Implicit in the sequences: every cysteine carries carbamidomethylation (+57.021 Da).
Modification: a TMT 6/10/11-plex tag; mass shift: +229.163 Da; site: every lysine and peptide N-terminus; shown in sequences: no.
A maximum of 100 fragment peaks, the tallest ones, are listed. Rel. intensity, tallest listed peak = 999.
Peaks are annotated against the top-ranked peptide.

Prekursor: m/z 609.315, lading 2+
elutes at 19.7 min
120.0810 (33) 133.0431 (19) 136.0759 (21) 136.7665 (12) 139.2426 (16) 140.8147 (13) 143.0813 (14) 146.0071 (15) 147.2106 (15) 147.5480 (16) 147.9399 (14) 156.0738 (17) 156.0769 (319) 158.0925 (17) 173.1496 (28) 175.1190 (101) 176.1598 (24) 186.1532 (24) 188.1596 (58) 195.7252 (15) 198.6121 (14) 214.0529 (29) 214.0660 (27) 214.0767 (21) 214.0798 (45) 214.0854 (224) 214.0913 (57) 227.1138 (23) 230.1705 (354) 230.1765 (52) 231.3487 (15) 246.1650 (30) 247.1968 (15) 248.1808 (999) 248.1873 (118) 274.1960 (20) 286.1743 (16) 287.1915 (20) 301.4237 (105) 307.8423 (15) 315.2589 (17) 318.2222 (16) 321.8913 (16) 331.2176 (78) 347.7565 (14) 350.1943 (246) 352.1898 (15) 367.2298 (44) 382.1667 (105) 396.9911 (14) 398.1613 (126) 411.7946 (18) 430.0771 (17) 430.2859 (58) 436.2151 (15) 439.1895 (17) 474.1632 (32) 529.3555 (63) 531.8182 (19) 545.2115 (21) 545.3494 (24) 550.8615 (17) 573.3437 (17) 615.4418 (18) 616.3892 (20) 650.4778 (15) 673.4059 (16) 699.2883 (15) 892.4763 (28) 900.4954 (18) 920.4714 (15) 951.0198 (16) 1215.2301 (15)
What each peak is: y1 (156.0769); y2 (227.1138); y5 (545.2115); b1 (331.2176); b2 (430.2859); b3 (529.3555); b4 (616.3892); b5 (673.4059); b7 (920.4714); a7 (892.4763); immonium C(cam) (133.0431); cleaved tag (230.1705)
Possible identities:
1. TVVSGSCAAH | strong, 90%
PTMs: only the fixed ones
Bonds covered: 8 of 9
Protein match: Protein RCC2 (Rcc2, Q8BK67)
Position in protein: 150-159
Species: Mus musculus
Neutral mass: 1216.615 Da
Cleavage: one end was not made by the enzyme

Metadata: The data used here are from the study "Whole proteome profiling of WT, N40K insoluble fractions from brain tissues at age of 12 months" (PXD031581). Source organism: Mus musculus. Sample details: run type: fraction series; material: hippocampus; time: 12 months of age; extract: RIPA-insoluble fraction (8 M urea, 2% SDS); tmt mix: wild type and N40K transgenic; fraction: 36. Digestion protease: trypsin. Mass spectrometer Q Exactive HF, fragmentation HCD.